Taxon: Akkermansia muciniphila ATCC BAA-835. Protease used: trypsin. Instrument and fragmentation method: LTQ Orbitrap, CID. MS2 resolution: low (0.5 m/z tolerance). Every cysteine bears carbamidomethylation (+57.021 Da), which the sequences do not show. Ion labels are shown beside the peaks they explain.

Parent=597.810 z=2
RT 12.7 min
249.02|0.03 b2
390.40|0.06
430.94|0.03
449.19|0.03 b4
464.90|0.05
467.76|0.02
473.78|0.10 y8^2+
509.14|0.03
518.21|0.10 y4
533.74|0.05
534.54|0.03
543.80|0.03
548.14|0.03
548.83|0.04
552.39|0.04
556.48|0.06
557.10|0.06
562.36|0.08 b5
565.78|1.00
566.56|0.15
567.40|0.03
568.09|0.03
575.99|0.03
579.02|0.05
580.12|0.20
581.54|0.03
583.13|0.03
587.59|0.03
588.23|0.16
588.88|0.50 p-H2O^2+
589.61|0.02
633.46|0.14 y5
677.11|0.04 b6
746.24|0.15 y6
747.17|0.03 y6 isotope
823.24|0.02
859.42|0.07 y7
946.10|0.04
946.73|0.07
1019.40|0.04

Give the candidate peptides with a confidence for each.
  M[Oxidation]TSLIDKNTR (prob. 0.99)

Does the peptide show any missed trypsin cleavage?
Count: 1. Location: after K7.

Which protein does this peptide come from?
Succinate--CoA ligase [ADP-forming] subunit alpha (sucD, B2UMH4), residues 1 to 10.

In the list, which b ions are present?
b2, b4, b5 and b6.